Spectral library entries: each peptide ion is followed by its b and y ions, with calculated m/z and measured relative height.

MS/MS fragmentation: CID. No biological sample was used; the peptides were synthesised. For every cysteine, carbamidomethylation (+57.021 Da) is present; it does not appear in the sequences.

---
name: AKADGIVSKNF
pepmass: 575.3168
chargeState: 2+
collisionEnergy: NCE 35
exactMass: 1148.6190
peaks:
- [166.086, 20, "y1"]
- [200.139, 200, "b2"]
- [271.176, 50, "b3"]
- [280.129, 160, "y2"]
- [297.666, 10, "y5++"]
- [328.192, 10, "b7++"]
- [386.203, 420, "b4"]
- [408.224, 110, "y3"]
- [435.756, 40, "b9++"]
- [440.232, 20, "y8++"]
- [443.225, 50, "b5"]
- [475.751, 50, "y9++"]
- [492.777, 1000, "b10++"]
- [495.256, 370, "y4"]
- [539.798, 170, "y10++"]
- [556.309, 370, "b6"]
- [594.325, 280, "y5"]
- [655.377, 410, "b7"]
- [707.409, 30, "y6"]
- [742.409, 130, "b8"]
- [764.430, 440, "y7"]
- [870.504, 470, "b9"]
- [879.457, 120, "y8"]
- [950.494, 470, "y9"]
- [984.547, 40, "b10"]

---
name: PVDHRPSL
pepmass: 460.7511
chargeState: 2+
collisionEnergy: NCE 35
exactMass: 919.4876
peaks:
- [197.128, 250, "b2"]
- [219.134, 30, "y2"]
- [225.111, 10, "b4++"]
- [305.177, 70, "y5++"]
- [312.155, 500, "b3"]
- [316.187, 190, "y3"]
- [351.688, 20, "b6++"]
- [362.690, 340, "y6++"]
- [395.204, 190, "b7++"]
- [412.225, 250, "y7++"]
- [449.214, 70, "b4"]
- [472.288, 180, "y4"]
- [605.315, 260, "b5"]
- [609.347, 910, "y5"]
- [724.374, 1000, "y6"]
- [823.442, 100, "y7"]

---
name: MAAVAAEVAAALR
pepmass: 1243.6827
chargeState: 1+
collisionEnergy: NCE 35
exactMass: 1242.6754
peaks:
- [359.240, 20, "y3"]
- [430.277, 30, "y4"]
- [444.228, 50, "b5"]
- [501.314, 90, "y5"]
- [515.265, 150, "b6"]
- [600.383, 1000, "y6"]
- [644.307, 480, "b7"]
- [729.425, 120, "y7"]
- [743.376, 340, "b8"]
- [800.462, 140, "y8"]
- [814.413, 420, "b9"]
- [871.500, 220, "y9"]
- [885.450, 390, "b10"]
- [956.487, 300, "b11"]
- [970.568, 190, "y10"]
- [1041.605, 330, "y11"]
- [1069.571, 70, "b12"]
- [1112.642, 80, "y12"]

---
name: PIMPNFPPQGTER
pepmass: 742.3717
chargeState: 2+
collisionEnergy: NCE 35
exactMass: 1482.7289
peaks:
- [211.144, 20, "b2"]
- [342.185, 130, "b3"]
- [392.701, 30, "y7++"]
- [405.209, 10, "y3"]
- [439.237, 10, "b4"]
- [462.231, 70, "y4"]
- [523.257, 20, "y9++"]
- [553.280, 20, "b5"]
- [571.783, 330, "y10++"]
- [590.289, 10, "y5"]
- [637.303, 560, "y11++"]
- [687.342, 60, "y6"]
- [693.845, 10, "y12++"]
- [700.349, 350, "b6"]
- [784.395, 620, "y7"]
- [797.401, 20, "b7"]
- [931.463, 90, "y8"]
- [1022.513, 50, "b9"]
- [1045.506, 40, "y9"]
- [1142.559, 1000, "y10"]
- [1273.599, 110, "y11"]
- [1309.625, 40, "b12"]

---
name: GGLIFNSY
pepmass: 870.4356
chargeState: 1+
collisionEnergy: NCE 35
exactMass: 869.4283
peaks:
- [269.113, 27, "y2"]
- [341.218, 164, "b4"]
- [383.156, 55, "y3"]
- [488.287, 397, "b5"]
- [530.225, 521, "y4"]
- [602.330, 356, "b6"]
- [643.309, 233, "y5"]
- [689.362, 1000, "b7"]
- [756.393, 370, "y6"]

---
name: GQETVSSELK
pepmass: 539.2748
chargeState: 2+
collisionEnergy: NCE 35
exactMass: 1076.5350
peaks:
- [186.087, 235, "b2"]
- [260.197, 118, "y2"]
- [315.130, 206, "b3"]
- [382.213, 29, "y7++"]
- [389.239, 147, "y3"]
- [416.178, 235, "b4"]
- [446.735, 177, "y8++"]
- [476.271, 235, "y4"]
- [510.764, 323, "y9++"]
- [515.246, 323, "b5"]
- [563.304, 824, "y5"]
- [602.278, 88, "b6"]
- [662.372, 353, "y6"]
- [689.310, 88, "b7"]
- [763.420, 618, "y7"]
- [818.353, 147, "b8"]
- [892.462, 1000, "y8"]
- [931.437, 177, "b9"]